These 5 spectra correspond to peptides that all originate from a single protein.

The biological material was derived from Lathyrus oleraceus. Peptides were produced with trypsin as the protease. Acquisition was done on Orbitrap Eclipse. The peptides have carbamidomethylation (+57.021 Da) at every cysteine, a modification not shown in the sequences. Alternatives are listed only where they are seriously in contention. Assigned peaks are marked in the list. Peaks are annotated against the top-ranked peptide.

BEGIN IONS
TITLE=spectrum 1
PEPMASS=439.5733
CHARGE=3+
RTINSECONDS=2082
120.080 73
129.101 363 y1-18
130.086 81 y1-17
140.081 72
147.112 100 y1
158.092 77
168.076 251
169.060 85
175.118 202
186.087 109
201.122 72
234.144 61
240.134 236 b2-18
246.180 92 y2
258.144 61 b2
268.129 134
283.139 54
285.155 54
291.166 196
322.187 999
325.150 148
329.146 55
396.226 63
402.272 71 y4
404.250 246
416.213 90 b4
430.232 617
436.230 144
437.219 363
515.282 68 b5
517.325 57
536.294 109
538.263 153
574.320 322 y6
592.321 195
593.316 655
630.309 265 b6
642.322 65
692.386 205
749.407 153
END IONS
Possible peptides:
* KETGVDLGDGVVK | 99%

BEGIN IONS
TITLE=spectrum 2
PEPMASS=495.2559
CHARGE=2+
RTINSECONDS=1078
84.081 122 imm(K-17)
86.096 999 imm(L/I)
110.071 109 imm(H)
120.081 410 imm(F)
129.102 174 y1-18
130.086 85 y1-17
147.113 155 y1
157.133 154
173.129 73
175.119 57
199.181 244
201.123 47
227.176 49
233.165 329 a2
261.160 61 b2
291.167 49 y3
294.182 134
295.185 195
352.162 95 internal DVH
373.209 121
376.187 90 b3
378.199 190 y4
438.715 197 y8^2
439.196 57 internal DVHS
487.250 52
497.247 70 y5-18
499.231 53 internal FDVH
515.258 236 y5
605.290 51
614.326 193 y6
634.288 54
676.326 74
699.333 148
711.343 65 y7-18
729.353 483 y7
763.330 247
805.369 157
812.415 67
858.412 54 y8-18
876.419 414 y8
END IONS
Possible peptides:
* IFDVHSSGK | 99%

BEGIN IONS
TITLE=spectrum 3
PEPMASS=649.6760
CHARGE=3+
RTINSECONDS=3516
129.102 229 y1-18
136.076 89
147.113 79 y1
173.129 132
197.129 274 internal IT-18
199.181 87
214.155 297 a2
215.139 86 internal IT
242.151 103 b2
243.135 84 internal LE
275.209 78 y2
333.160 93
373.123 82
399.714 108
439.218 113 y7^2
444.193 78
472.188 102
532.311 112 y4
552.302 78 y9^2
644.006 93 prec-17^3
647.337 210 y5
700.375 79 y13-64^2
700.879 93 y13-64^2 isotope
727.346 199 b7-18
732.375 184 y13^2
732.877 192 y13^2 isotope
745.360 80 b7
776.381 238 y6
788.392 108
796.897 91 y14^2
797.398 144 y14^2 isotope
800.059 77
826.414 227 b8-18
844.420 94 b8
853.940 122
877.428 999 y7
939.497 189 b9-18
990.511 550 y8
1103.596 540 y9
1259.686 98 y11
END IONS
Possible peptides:
* QLLEGM(+15.99)GVLITEDEQKK | 99%

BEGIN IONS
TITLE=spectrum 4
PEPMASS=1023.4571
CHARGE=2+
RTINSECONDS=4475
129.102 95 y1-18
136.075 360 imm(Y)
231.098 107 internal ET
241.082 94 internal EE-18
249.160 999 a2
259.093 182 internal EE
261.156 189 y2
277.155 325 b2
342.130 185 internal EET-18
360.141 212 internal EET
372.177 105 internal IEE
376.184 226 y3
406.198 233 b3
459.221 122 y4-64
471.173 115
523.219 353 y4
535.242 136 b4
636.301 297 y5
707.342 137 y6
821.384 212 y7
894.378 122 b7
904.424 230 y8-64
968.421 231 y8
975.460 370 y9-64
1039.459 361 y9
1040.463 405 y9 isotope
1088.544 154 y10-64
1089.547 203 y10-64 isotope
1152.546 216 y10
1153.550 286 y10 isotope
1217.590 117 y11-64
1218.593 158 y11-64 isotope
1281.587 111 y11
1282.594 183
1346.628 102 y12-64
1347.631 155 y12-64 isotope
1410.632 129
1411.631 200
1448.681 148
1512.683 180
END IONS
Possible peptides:
* YIEETEELAM(+15.99)NALM(+15.99)DNK | 99%

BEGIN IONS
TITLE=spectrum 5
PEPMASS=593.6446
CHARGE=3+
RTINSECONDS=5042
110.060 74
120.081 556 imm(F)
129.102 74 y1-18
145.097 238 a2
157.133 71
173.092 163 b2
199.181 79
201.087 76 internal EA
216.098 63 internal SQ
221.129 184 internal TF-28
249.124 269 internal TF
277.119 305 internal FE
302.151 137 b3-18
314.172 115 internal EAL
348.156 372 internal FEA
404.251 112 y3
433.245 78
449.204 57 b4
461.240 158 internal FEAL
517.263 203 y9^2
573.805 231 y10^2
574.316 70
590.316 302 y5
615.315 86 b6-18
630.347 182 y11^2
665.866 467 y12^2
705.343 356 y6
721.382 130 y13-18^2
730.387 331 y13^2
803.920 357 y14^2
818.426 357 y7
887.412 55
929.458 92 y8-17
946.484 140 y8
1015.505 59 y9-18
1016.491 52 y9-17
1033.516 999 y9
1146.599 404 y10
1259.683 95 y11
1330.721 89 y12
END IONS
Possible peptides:
* ATFEALISQLDGEKEK | 99%

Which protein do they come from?
ATP-dependent zinc metalloprotease FTSH 12 (KIW84_044279, A0A9D4XHG0, Pisum sativum).

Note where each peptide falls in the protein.
KETGVDLGDGVVK (80-92), ATFEALISQLDGEKEK (591-606), IFDVHSSGK (657-665), QLLEGMGVLITEDEQKK (719-735), YIEETEELAMNALMDNK (903-919).

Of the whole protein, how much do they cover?
72 out of 990 residues (7%).